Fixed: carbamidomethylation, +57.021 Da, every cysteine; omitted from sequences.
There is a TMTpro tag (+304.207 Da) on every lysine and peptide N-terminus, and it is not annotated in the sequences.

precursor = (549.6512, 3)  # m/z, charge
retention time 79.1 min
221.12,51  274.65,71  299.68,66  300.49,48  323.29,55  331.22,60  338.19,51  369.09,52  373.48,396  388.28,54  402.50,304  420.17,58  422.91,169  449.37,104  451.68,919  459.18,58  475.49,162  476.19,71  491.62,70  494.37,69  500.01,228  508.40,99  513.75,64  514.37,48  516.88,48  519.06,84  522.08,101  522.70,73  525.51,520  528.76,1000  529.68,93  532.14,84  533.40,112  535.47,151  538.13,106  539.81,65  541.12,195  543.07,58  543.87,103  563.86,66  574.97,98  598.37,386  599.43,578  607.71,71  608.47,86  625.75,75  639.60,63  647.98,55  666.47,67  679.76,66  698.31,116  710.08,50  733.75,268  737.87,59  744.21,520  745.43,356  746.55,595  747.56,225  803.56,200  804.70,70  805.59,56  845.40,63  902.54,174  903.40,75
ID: QQLEVFM[Oxidation]K
Conf.: 99%
Close rivals: none
Mods: oxidation on M7
Molecular formula: C62[13C]14H125N13[15N]4O20S
Mass error: -2.5 ppm
Matched intensity: 35%
Cleavages seen: 3 of 7
Precursor neutral mass: 1645.932 Da
Residues the ladder does not order: Q1-E4, M7-K8
Peak identities: 598.37 is y2, 299.68 is y2++, 745.43 is y3, 373.48 is y3++, 422.91 is y4++, 803.56 is b4, 402.50 is b4++, 902.54 is b5, 451.68 is b5++, 525.51 is b6++, 533.40 is a2, 804.70 is b4 isotope, 903.40 is b5 isotope

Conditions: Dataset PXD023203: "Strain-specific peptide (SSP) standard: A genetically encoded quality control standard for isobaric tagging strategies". Sample source (organism): Mus musculus. Experimental condition: material: liver; mixed channels: liver from 8 mouse strains (129S1/SvImJ, A/J, C57BL/6J, CAST/EiJ, NOD/ShiLtJ, NZO/HlLtJ, PWK/PhJ, WSB/EiJ). Digestion: trypsin. Spectra were recorded on Orbitrap Eclipse using CID fragmentation. The fragment scans are low resolution (about ±0.5 m/z).